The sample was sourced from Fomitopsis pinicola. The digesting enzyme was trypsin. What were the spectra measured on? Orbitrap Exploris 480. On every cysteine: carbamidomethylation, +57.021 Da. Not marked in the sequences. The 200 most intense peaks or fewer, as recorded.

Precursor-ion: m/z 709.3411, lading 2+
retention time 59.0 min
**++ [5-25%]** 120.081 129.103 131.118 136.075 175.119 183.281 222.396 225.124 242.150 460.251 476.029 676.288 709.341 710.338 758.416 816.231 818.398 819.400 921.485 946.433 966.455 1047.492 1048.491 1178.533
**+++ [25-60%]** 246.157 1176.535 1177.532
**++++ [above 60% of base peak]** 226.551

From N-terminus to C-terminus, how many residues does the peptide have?
11 residues.

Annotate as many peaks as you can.
120.081 [Imm-F]; 136.075 [Imm-Y]; 175.119 [y1]; 225.124 [b2-NH3]; 242.150 [b2]; 246.157 [y2]; 709.341 [precursor++]; 1047.492 [y8]; 1048.491 [y8 isotope]; 1176.535 [y9]; 1177.532 [y9 isotope]; 1178.533 [y9 2nd isotope]

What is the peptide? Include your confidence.
IQETQFFYDAR
Reliability: 0.99
Not ruled out: none in contention

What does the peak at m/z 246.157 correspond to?
The peak at m/z 246.157 belongs to y2, i.e. the last 2 residues (AR), charge 1+.

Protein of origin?
FAD dependent oxidoreductase domain-containing protein (FOMPIDRAFT_1169055, S8DUY4, Fomitopsis schrenkii), residues 86 to 96.

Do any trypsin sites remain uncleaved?
No.